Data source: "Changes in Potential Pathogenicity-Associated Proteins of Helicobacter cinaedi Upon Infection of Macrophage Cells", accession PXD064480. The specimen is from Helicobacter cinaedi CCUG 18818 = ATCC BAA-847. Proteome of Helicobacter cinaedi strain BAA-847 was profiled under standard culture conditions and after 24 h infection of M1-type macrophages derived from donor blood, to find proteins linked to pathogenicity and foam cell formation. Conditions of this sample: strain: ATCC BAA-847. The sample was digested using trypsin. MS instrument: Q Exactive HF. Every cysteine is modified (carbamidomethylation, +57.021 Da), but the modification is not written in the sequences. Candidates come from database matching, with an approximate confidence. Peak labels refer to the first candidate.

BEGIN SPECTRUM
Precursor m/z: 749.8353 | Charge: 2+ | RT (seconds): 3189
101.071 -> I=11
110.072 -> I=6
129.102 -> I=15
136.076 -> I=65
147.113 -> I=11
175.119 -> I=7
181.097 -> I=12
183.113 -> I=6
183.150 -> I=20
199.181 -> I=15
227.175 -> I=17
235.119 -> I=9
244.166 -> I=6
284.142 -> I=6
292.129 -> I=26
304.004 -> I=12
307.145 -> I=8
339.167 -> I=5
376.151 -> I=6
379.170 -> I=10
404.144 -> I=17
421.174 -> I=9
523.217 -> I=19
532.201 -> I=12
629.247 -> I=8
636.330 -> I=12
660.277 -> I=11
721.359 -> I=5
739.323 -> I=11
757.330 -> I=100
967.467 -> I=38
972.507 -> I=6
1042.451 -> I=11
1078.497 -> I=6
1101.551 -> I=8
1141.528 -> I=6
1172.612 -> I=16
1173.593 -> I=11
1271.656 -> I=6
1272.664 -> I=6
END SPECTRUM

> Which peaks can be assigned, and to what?
147.113 (y(1) +K), 307.145 (y(2) +C), 523.217 (y(4) +SE), 660.277 (y(5) +H), 757.330 (y(6) +P), 379.170 (y(6)²⁺), 967.467 (y(8) +PI), 404.144 (b(3) +[-17.0265]-QEY), 532.201 (b(4) +Q), 629.247 (b(5) +P), 129.102 (y(1)-H2O), 739.323 (y(6)-H2O), 1078.497 (y(9)-NH3), 376.151 (a(3)), 235.119 (internal PH), 292.129 (internal YQ), 421.174 (internal EYQ), 101.071 (immonium Q), 110.072 (immonium H), 136.076 (immonium Y)

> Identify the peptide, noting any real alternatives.
1. [-17.0265]-QEYQPIPHSECK (prob. 0.99)

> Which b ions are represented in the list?
b3, b4 and b5.

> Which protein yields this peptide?
Polysaccharide deacetylase (HCBAA847_0894, A0AAI8MIJ1), residues 104 to 115.

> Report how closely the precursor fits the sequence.
Against the calculated m/z of 749.8352, the error is +0.1 ppm.